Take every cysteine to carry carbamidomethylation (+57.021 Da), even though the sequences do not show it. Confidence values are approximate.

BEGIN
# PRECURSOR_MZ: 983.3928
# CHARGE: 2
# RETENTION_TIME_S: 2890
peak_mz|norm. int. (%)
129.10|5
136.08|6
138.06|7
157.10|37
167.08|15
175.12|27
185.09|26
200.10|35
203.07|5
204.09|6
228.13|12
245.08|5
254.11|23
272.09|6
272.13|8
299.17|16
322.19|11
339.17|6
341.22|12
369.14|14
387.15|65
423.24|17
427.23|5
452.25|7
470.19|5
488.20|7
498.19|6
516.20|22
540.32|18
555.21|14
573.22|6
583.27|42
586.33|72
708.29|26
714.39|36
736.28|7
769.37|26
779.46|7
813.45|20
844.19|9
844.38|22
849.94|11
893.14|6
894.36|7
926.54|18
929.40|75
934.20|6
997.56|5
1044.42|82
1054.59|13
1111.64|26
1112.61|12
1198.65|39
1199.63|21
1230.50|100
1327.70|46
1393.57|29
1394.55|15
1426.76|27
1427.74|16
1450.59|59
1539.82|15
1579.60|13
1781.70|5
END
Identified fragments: 175.12 [y1 +R] | 322.19 [y2 +F] | 423.24 [y3 +T] | 583.27 [y4 +C] | 769.37 [y6 +SV] | 929.40 [y7 +C] | 1044.42 [y8 +D] | 1230.50 [y9 +W] | 1393.57 [y10 +Y] | 1450.59 [y11 +G] | 1781.70 [y14 +SDE] | 185.09 [b2 +PS] | 272.13 [b3 +S] | 387.15 [b4 +D] | 516.20 [b5 +E] | 573.22 [b6 +G] | 736.28 [b7 +Y] | 167.08 [b2-H2O] | 254.11 [b3-H2O] | 369.14 [b4-H2O] | 498.19 [b5-H2O] | 555.21 [b6-H2O] | 157.10 [a2] | 488.20 [a5] | 708.29 [a7] | 203.07 [int(SD)] | 245.08 [int(DE)] | 136.08 [Y immonium]
Top hit: PSSDEGYWDCSVCTFR (secure)
PTMs: only the fixed ones
Chemical formula: C83H116N22O30S2
Matched intensity: 56%
Cleavages seen: 13 of 15
Organism: Homo sapiens
Residues whose order the peaks leave open: P1-S2, S11-V12

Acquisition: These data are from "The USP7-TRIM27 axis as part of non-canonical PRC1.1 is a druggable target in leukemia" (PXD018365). Source organism: Homo sapiens. Conditions of this sample: strain: K562; genotype: expressing GFP-RING1B; treatment: vehicle (DMSO); extract: GFP-Trap pull-down. Cleavage enzyme: trypsin. Mass spectrometer Q Exactive, fragmentation HCD.